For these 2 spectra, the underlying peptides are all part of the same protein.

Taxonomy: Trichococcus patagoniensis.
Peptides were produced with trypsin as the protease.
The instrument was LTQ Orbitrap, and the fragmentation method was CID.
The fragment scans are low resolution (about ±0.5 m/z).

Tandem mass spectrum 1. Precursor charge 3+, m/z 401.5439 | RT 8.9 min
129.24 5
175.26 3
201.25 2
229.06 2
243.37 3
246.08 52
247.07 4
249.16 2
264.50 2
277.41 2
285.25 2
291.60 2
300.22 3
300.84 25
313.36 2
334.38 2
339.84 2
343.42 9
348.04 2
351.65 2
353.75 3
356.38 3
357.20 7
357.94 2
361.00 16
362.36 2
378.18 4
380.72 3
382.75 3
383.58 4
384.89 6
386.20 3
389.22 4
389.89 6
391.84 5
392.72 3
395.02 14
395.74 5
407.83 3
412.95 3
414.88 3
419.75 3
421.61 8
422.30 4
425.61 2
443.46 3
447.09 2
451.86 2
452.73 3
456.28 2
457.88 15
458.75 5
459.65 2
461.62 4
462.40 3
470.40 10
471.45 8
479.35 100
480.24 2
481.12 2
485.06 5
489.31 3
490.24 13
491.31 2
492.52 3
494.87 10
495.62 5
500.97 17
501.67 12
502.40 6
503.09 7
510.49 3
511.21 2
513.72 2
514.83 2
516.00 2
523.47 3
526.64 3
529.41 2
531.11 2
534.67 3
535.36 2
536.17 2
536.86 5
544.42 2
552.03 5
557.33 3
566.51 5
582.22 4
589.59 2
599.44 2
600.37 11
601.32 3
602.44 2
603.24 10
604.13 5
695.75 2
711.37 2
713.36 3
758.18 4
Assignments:
- y2, 246.08
- b5^2+, 300.84
- y3, 361.00
- b7^2+, 421.61
- b8-H2O^2+, 470.40
- b8^2+, 479.35
- y4, 490.24
- y4 13C, 491.31
- b5, 600.37
- b5 13C, 601.32
- y5, 603.24
- b6, 713.36
First choice: AKREDLEDAR (99%)

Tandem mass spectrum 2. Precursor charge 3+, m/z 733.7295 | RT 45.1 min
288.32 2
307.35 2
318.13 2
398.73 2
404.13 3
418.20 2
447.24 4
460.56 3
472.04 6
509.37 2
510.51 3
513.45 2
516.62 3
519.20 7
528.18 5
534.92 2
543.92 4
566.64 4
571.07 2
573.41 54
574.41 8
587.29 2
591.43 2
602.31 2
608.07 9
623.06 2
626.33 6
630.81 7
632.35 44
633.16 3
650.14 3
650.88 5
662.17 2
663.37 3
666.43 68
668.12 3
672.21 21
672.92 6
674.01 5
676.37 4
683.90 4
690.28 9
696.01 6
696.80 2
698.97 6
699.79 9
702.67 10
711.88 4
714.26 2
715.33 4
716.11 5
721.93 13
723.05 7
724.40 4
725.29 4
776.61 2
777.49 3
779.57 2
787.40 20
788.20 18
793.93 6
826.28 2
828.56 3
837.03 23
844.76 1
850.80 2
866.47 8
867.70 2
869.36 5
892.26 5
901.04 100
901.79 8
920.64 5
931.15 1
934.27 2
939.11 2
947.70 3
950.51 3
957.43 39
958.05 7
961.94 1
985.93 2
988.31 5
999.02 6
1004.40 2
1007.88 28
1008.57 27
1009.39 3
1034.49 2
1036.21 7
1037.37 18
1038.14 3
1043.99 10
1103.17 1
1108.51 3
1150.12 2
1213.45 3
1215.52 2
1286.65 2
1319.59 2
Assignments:
- y2, 288.32
- y9^2+, 573.41
- b6, 626.33
- y10^2+, 630.81
- y11^2+, 666.43
- y18-H2O^3+, 690.28
- y13^2+, 787.40
- y14^2+, 837.03
- y15^2+, 901.04
- y16^2+, 957.43
- y17^2+, 1007.88
- y18^2+, 1043.99
First choice: LATLQVELADLREESNELR (99%)

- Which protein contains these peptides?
  Chaperone protein ClpB (clpB, A0A2T5IAE4).

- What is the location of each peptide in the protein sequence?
  LATLQVELADLREESNELR (443-461), AKREDLEDAR (476-485).

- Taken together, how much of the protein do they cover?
  The coverage comes to 29 of 873 residues, or 3%.